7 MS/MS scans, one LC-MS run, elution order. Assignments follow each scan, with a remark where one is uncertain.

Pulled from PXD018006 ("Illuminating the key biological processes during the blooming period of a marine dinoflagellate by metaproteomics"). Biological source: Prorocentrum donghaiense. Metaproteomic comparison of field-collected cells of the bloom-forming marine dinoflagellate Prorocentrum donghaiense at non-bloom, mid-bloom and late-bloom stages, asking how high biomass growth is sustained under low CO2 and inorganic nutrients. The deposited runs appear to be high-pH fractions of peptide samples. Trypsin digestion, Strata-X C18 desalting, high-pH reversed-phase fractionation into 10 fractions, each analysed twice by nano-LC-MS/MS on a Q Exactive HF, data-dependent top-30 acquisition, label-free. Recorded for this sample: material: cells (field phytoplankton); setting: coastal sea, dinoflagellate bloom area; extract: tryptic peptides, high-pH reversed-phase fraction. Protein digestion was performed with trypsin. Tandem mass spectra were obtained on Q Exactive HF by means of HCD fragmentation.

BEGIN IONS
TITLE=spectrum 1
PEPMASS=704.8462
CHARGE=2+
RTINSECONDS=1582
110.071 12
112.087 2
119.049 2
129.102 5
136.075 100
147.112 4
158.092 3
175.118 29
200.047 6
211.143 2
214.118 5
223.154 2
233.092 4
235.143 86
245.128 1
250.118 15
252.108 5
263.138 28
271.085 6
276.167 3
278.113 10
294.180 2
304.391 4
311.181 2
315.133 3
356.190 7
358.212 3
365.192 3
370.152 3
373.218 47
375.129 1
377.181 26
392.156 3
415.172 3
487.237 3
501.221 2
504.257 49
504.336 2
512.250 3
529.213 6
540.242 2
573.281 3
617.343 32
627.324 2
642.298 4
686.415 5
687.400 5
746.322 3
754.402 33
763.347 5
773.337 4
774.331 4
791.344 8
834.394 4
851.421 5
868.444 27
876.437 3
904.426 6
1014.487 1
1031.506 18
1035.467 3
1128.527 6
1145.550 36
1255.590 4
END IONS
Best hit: YVNYNHIMPTR with an M+1 precursor, 0.99
Interpreted peaks: y1 (175.12) | y2 (276.17) | y3 (373.22) | y4 (504.26) | y5 (617.34) | y6 (754.40) | y7 (868.44) | y8 (1031.51) | y9 (1145.55) | y9^2 (573.28) | b2 (263.14) | b3 (377.18) | b4 (540.24) | b6 (791.34) | b7 (904.43) | b8 (1035.47) | y1-NH3 (158.09) | y3-NH3 (356.19) | y4-NH3 (487.24) | y7-NH3 (851.42) | y8-NH3 (1014.49) | y9-NH3 (1128.53) | b2-H2O (245.13) | b6-H2O (773.34) | a2 (235.14) | a4 (512.25) | a6 (763.35) | a7 (876.44) | internal-VN (214.12) | internal-NY-CO (250.12) | internal-NH (252.11) | internal-NY (278.11) | internal-NHI (365.19) | internal-NYN (392.16) | internal-YNH (415.17) | internal-NYNH (529.21) | Imm-H (110.07) | Imm-R-NH3 (112.09) | Imm-Y (136.08)

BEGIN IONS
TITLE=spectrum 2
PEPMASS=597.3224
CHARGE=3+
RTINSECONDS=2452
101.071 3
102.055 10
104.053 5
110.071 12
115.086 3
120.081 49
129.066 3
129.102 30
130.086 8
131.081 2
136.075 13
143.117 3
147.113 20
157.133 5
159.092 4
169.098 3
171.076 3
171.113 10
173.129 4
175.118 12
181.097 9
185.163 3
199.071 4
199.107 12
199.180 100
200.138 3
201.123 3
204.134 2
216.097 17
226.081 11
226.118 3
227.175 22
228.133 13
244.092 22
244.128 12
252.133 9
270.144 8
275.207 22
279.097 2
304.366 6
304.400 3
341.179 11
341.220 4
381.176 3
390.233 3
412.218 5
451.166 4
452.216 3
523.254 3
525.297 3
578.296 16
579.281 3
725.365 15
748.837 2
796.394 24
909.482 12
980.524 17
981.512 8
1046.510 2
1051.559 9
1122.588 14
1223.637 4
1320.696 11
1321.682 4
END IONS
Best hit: IINEPTAAALAFGMDKK, 0.75 or another sequence or form, 0.25
Interpreted peaks: y1 (147.11) | y2 (275.21) | y3 (390.23) | y5 (578.30) | y6 (725.37) | y7 (796.39) | y8 (909.48) | y9 (980.52) | y10 (1051.56) | y11 (1122.59) | y12 (1223.64) | y13 (1320.70) | b2 (227.18) | b3 (341.22) | y1-H2O (129.10) | y1-NH3 (130.09) | y4-H2O^2 (252.13) | a2 (199.18) | internal-PT-CO (171.11) | internal-PT-H2O (181.10) | internal-PT (199.11) | internal-IN-CO (200.14) | internal-NE-CO (216.10) | internal-NE-H2O (226.08) | internal-IN (228.13) | internal-NE (244.09) | internal-DK (244.13) | internal-PTA (270.14) | internal-PTAA (341.18) | internal-PTAAA (412.22) | internal-FGMD (451.17) | Imm-E (102.06) | Imm-M (104.05) | Imm-F (120.08)

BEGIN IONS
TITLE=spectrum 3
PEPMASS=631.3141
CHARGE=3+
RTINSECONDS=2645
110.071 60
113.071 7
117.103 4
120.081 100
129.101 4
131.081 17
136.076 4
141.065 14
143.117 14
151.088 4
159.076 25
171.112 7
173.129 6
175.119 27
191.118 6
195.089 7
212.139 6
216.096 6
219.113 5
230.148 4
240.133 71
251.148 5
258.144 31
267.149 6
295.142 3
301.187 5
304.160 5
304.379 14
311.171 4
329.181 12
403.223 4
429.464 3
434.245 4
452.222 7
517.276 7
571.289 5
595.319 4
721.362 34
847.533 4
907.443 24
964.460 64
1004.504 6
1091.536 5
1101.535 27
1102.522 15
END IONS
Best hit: GTVAFGSGLHGWGFNVER with an M+1 precursor, 0.99
Interpreted peaks: y1 (175.12) | y2 (304.16) | y3 (403.22) | y4 (517.28) | y6 (721.36) | y7 (907.44) | y8 (964.46) | y9 (1101.54) | b2 (159.08) | b3 (258.14) | b4 (329.18) | b2-H2O (141.07) | b3-H2O (240.13) | b4-H2O (311.17) | a2 (131.08) | a3 (230.15) | a4 (301.19) | internal-VA-CO (143.12) | internal-VA (171.11) | internal-AF-CO (191.12) | internal-HG (195.09) | internal-AF (219.11) | internal-LH (251.15) | Imm-H (110.07) | Imm-F (120.08)

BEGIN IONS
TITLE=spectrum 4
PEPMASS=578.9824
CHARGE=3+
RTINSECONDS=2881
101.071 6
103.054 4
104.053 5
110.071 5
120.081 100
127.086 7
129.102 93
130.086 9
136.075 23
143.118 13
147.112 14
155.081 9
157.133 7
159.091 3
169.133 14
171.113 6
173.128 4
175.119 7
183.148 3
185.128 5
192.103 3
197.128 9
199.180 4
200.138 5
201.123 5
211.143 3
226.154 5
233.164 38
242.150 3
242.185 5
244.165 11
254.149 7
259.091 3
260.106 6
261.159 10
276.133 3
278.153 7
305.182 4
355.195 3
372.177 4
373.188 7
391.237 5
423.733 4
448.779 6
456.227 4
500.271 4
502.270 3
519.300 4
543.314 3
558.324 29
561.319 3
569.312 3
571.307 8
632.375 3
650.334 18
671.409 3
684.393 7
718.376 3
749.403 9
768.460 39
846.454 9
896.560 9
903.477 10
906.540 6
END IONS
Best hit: IAKEEIFGPVMQLMK with an M+1 precursor, 0.99
Interpreted peaks: y1 (147.11) | y2 (278.15) | y3 (391.24) | y4 (519.30) | y5 (650.33) | y6 (749.40) | y7 (846.45) | y7^2 (423.73) | y8 (903.48) | b2 (185.13) | b5 (571.31) | b6 (684.39) | y1-H2O (129.10) | y1-NH3 (130.09) | y4-NH3 (502.27) | a2 (157.13) | a5 (543.31) | internal-GPV (254.15) | internal-EEI (372.18) | internal-MQL (373.19) | internal-PVMQ (456.23) | internal-KEEI (500.27) | internal-PVMQL (569.31) | Imm-Q (101.07) | Imm-M (104.05) | Imm-F (120.08)

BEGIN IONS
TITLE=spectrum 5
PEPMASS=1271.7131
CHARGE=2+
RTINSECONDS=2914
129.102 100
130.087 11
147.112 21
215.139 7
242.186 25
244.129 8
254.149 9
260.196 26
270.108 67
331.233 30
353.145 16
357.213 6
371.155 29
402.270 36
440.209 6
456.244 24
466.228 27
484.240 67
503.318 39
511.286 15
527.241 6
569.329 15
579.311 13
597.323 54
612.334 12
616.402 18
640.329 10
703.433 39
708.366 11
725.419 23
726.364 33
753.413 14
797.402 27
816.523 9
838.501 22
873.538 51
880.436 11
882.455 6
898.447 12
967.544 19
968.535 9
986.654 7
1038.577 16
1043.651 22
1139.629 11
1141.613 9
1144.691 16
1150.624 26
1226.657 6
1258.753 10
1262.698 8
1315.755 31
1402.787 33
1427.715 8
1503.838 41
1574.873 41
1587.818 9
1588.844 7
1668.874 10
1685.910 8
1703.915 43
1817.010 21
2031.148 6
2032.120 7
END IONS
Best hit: IKPGDTLIEATSGNTGIGLSLTAALK with an M+1 precursor, 0.99
Interpreted peaks: y1 (147.11) | y2 (260.20) | y3 (331.23) | y4 (402.27) | y5 (503.32) | y6 (616.40) | y7 (703.43) | y8 (816.52) | y9 (873.54) | y11 (1043.65) | y12 (1144.69) | y14 (1315.76) | y15 (1402.79) | y16 (1503.84) | y17 (1574.87) | y18 (1703.92) | y19 (1817.01) | y24^2 (1150.62) | b2 (242.19) | b5 (511.29) | b6 (612.33) | b7 (725.42) | b8 (838.50) | b9 (967.54) | b10 (1038.58) | b11 (1139.63) | b12 (1226.66) | b17 (1668.87) | b24^2 (1141.61) | y1-H2O (129.10) | y1-NH3 (130.09) | y18-H2O (1685.91) | parent-NH3^2 (1262.70) | internal-TL (215.14) | internal-TAA (244.13) | internal-PGD (270.11) | internal-LTAA (357.21) | internal-PGDT (371.16) | internal-PGDTL (484.24) | internal-PGDTLI (597.32)

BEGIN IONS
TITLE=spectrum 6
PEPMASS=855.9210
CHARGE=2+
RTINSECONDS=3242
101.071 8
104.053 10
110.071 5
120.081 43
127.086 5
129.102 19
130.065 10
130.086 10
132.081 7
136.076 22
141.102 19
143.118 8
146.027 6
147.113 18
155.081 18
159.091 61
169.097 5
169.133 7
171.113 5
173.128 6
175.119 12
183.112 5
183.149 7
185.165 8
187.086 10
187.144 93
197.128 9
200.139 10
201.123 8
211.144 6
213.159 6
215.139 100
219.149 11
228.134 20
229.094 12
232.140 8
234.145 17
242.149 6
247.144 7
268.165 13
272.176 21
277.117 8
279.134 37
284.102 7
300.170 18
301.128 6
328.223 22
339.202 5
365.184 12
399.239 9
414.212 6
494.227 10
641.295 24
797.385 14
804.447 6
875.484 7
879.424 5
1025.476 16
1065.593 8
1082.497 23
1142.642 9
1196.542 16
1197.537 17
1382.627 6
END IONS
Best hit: TILWNGPMGVFEMSK with an M+1 precursor, 0.95
Interpreted peaks: y1 (147.11) | y2 (234.15) | y3 (365.18) | y4 (494.23) | y5 (641.30) | y7 (797.39) | y9 (1025.48) | y10 (1082.50) | y11 (1196.54) | y12 (1382.63) | b2 (215.14) | b3 (328.22) | y1-H2O (129.10) | y1-NH3 (130.09) | b2-H2O (197.13) | a2 (187.14) | internal-GP-CO (127.09) | internal-GP (155.08) | internal-VF-CO (219.15) | internal-VF (247.14) | internal-LW-CO (272.18) | internal-FE (277.12) | internal-LW (300.17) | internal-WN (301.13) | internal-LWN (414.21) | Imm-M (104.05) | Imm-F (120.08) | Imm-W (159.09) | y11 13C (1197.54)

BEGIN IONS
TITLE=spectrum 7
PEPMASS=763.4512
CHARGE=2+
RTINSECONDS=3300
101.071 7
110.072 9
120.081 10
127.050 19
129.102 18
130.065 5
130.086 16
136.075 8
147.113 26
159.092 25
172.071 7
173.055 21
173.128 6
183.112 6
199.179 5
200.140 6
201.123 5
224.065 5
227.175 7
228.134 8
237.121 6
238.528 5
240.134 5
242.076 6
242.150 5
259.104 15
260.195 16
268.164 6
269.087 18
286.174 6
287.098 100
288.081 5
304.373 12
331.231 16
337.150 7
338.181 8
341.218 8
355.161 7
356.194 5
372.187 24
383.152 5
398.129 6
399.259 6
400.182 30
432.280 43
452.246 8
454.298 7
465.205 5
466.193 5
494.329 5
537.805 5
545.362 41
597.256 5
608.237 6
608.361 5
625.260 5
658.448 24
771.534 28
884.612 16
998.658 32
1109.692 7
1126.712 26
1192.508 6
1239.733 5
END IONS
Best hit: N[+0.9840]GNLQNLLILTAIK, 0.90 or NGN[+0.9840]LQNLLILTAIK, 0.10
Interpreted peaks (top candidate): y1 (147.11) | y2 (260.20) | y3 (331.23) | y4 (432.28) | y5 (545.36) | y6 (658.45) | y7 (771.53) | y8 (884.61) | y9 (998.66) | y10 (1126.71) | b2 (173.06) | b3 (287.10) | b4 (400.18) | y1-H2O (129.10) | y1-NH3 (130.09) | y10-NH3 (1109.69) | b3-H2O (269.09) | b4-NH3 (383.15) | b6-NH3 (625.26) | a3 (259.10) | a4 (372.19) | internal-GN (172.07) | internal-LL-CO (199.18) | internal-NL-CO (200.14) | internal-LL (227.18) | internal-NL (228.13) | internal-LQ (242.15) | internal-LTA-H2O (268.16) | internal-LTA (286.17) | internal-NLL (341.22) | internal-NLQ (356.19) | internal-ILTA (399.26) | internal-NLLI (454.30) | Imm-Q (101.07)